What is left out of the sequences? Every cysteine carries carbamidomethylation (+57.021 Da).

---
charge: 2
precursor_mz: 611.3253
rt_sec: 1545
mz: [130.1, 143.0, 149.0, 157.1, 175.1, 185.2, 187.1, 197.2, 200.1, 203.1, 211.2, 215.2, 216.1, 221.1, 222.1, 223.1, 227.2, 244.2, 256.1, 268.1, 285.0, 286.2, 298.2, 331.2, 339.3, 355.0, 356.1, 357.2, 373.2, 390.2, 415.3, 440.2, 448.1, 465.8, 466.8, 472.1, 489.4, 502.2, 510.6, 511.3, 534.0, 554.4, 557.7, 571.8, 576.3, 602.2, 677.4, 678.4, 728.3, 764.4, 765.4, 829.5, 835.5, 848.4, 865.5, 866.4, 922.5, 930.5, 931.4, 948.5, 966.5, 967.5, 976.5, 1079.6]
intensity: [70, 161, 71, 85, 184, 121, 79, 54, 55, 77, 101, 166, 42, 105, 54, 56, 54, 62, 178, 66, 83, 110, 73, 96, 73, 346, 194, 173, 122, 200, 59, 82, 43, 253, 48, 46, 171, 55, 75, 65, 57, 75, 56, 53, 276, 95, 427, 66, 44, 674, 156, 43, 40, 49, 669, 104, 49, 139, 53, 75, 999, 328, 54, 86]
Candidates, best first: {"AAITTSTSVGGTR": 0.99}
Modifications: none | Chemical formula: C49H88N16O20 | Precursor mass error: -0.0 ppm | Matched intensity: 60% | Bond coverage: 9 of 12 | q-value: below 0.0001 | Organism: Mycolicibacterium smegmatis
Ion assignments: 966.5 = y10, 764.4 = y8, 865.5 = y9, 677.4 = y7, 967.5 = y10 isotope, 576.3 = y6, 390.2 = y4, 175.1 = y1, 256.1 = b3, 357.2 = b4, 489.4 = y5, 143.0 = b2, 765.4 = y8 isotope, 373.2 = y4-17, 866.4 = y9 isotope, 602.2 = prec-18^2, 1079.6 = y11, 157.1 = y1-18, 440.2 = b5-18, 948.5 = y10-18, 678.4 = y7 isotope, 848.4 = y9-17

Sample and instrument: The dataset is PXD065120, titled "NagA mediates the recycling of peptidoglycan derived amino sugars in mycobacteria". Organism of origin: Mycolicibacterium smegmatis. Recorded for this sample: material: whole cells; medium: Middlebrook 7H9; time: mid-exponential phase (OD600 0.8); genotype: wild type. Cleavage enzyme: trypsin. The data come from Orbitrap Fusion. Fragment tolerance: 0.5 m/z.